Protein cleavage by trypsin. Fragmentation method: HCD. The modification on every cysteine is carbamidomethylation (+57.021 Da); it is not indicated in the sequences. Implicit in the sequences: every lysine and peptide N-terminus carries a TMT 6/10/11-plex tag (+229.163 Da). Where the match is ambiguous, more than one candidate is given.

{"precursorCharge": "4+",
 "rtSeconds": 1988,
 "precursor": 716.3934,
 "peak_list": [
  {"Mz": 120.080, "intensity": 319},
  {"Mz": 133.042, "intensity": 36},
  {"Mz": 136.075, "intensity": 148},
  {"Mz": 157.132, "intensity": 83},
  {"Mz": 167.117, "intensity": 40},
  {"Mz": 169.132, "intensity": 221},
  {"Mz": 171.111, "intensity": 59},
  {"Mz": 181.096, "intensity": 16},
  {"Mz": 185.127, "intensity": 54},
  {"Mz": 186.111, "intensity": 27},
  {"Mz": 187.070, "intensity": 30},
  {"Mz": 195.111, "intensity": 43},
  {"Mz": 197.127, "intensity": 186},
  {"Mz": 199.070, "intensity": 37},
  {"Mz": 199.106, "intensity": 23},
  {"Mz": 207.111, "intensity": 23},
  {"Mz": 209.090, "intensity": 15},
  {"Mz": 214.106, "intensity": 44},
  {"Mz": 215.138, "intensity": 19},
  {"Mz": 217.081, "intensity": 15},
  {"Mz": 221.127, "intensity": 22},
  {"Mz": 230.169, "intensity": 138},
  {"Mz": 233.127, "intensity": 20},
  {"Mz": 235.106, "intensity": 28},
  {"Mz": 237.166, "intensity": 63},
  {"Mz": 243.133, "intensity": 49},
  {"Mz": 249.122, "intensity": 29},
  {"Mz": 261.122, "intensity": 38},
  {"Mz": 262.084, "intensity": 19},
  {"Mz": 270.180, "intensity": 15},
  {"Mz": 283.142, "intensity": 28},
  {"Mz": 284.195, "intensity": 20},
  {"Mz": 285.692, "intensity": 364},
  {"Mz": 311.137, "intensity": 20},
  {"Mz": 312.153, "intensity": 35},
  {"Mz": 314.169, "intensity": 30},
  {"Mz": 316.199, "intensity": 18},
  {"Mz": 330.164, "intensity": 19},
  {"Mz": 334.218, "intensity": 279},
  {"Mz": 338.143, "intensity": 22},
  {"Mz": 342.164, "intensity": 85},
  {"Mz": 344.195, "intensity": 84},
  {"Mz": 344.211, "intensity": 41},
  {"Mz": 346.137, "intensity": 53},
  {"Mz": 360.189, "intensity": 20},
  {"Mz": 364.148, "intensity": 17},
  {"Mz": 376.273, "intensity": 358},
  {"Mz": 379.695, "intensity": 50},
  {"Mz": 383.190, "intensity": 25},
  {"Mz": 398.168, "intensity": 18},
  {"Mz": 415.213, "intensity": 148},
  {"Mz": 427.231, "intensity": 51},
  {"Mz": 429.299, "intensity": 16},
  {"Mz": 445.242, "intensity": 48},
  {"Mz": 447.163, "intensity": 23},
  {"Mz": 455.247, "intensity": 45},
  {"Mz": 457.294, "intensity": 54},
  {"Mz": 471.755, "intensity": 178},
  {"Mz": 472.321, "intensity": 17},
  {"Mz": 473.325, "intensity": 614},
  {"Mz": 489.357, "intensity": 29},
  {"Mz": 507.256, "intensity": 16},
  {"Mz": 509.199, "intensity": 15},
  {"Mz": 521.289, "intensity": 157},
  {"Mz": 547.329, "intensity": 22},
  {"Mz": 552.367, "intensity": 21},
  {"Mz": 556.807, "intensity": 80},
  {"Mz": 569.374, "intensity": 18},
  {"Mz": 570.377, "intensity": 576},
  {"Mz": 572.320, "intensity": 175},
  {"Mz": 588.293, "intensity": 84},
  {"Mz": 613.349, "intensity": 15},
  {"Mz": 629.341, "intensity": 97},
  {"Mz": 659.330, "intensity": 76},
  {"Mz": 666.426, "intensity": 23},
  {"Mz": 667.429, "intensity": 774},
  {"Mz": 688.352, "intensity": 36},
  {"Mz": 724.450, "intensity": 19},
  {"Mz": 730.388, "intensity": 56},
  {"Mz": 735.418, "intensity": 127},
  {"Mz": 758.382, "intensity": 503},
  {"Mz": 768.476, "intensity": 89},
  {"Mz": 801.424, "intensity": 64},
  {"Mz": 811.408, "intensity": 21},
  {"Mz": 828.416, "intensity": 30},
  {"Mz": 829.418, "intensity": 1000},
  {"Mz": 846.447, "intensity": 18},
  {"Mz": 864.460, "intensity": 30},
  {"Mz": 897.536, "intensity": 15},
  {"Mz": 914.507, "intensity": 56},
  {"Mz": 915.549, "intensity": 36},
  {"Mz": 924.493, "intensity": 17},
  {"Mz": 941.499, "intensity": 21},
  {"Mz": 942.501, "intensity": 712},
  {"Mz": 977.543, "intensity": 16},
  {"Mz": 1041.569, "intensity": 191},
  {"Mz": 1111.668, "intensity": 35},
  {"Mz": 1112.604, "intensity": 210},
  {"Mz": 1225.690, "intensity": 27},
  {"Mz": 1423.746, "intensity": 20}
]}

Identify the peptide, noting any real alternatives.
  NIDGEALVAIESFYPVFTPPPK [near certain, 99%]

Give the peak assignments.
829.42: b6
667.43: y4
942.50: b7
473.33: y2
570.38: y3
758.38: b5
285.69: y3²⁺
376.27: y1
120.08: imm F
334.22: y4²⁺
169.13: internal-PV-CO
1112.60: b9
1041.57: b8
197.13: internal-PV
572.32: b3
136.08: imm Y
230.17: intact tag
629.34: b4
768.48: y5
344.20: internal-PVF
157.13: internal-AL-CO
801.42: a6
237.17: y2²⁺
171.11: internal-VA
914.51: a7
730.39: a5
457.29: b2
185.13: internal-AL
346.14: internal-ESF-H2O
243.13: internal-IE
445.24: internal-PVFT
195.11: internal-PP
344.21: b1
167.12: internal-PP-CO
261.12: internal-YP
199.07: internal-ES-H2O
915.55: y6
312.15: internal-IES-H2O
1111.67: y8
314.17: internal-EAL
187.07: internal-GE
249.12: internal-FT
283.14: internal-FY-CO
235.11: internal-SF
1225.69: b10
207.11: internal-SF-CO
199.11: internal-TP
547.33: y8-H2O²⁺
221.13: internal-FT-CO
811.41: b6-H2O
552.37: y3-H2O
284.20: internal-ALV
360.19: internal-YPV
1423.75: b12-H2O
233.13: internal-YP-CO
311.14: internal-FY
330.16: internal-IES
215.14: internal-IE-CO
398.17: internal-SFY
364.15: internal-ESF
924.49: b7-H2O
429.30: a2
181.10: internal-TP-H2O
507.26: internal-FYPV
897.54: y6-H2O
217.08: internal-ES

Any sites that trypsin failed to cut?
None.

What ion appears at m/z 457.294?
m/z 457.294 is labelled b2, which refers to the first 2 residues (NI), charge 1+.

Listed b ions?
b1, b2, b3, b4, b5, b6, b7, b8, b9 and b10.

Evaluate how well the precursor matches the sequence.
The mass error is -6.1 ppm, as the calculated m/z is 716.3978.